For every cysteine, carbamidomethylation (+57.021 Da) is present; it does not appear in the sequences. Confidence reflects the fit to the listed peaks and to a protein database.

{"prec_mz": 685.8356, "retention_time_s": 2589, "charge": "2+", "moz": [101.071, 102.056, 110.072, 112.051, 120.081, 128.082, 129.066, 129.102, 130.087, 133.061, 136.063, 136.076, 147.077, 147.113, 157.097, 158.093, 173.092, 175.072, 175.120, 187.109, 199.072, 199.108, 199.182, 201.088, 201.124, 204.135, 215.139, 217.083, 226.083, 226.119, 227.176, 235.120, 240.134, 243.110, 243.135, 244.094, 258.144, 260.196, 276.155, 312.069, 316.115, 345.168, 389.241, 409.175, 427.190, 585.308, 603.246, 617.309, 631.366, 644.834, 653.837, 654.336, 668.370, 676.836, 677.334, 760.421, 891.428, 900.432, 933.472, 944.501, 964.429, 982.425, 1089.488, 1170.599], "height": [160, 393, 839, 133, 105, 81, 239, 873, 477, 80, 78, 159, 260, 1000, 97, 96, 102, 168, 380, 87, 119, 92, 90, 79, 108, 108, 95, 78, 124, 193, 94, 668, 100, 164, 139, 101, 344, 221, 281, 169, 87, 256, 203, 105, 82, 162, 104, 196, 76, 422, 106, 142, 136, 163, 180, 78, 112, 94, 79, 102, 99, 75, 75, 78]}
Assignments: 101.071 (Q immonium), 102.056 (E immonium), 110.072 (H immonium), 129.102 (y(1)-H2O), 130.087 (y(1)-NH3), 147.113 (y(1)), 215.139 (int EI-CO), 226.119 (int PQ), 235.120 (b(2)), 243.135 (int EI), 258.144 (y(2)-H2O), 276.155 (y(2)), 345.168 (b(3)-H2O), 389.241 (y(3)), 427.190 (b(7)++), 585.308 (y(10)-CH4SO++), 603.246 (int PQM(+15.99)TE), 617.309 (y(10)++), 631.366 (y(5)), 653.837 (p-CH4SO++), 654.336 (p-CH4SO++ isotope), 676.836 (p-H2O++), 677.334 (p-NH3++), 760.421 (y(6)), 944.501 (y(8)-CH4SO), 964.429 (b(8)-H2O), 982.425 (b(8))
Likeliest peptide: HPQM(+15.99)TEIELEK
Estimated probability: 99%
Modified residues: oxidation on M4 | Calculated mass: 1369.6548 Da | Cleavages seen: 8 of 10 | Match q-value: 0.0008 | Protein's organism: Caenorhabditis elegans

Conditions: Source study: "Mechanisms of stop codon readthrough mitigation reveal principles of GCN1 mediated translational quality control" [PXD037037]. The study covers Caenorhabditis elegans and Homo sapiens. Cleavage enzyme: trypsin. Spectra from Q Exactive HF, fragmentation method HCD.